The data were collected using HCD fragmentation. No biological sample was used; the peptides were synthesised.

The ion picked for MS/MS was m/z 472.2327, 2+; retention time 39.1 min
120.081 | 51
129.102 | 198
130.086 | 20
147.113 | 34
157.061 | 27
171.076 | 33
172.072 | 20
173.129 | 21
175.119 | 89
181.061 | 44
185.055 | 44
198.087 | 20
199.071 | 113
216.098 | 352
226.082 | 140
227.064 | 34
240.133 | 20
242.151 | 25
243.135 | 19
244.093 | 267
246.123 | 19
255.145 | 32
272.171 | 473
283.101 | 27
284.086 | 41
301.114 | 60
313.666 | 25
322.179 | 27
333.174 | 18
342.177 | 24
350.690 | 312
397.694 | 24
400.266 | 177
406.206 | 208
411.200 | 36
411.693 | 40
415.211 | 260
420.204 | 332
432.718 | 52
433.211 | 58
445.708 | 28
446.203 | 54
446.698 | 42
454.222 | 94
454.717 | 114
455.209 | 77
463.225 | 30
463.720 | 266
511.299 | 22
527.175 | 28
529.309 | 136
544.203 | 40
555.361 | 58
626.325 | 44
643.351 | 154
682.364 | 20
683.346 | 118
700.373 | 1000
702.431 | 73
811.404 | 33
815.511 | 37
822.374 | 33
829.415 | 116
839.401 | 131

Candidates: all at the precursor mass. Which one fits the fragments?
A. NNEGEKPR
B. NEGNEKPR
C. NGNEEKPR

Answer B: NEGNEKPR. Matched b and y ions per candidate: 7 for A, 13 for B and 8 for C.

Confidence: very strong, 99%
Ions assigned:
ion	m/z
y6	700.373
y2	272.171
a2	216.098
y6(2+)	350.690
b2	244.093
parent-NH3(2+)	463.720
y7(2+)	415.211
y7-H2O(2+)	406.206
y3	400.266
y5	643.351
b2-H2O	226.082
y4	529.309
y6-NH3	683.346
y7	829.415
y1	175.119
b3	301.114
y5-NH3	626.325
b3-NH3	284.086
b5	544.203
b2-NH3	227.064
y7-H2O	811.404
y2-NH3	255.145
parent-H2O(2+)	463.225
b5-NH3	527.175
b3-H2O	283.101
y5(2+)	322.179
y5-NH3(2+)	313.666
y6-NH3(2+)	342.177
y4-H2O	511.299
y6-H2O	682.364
int. GN	172.072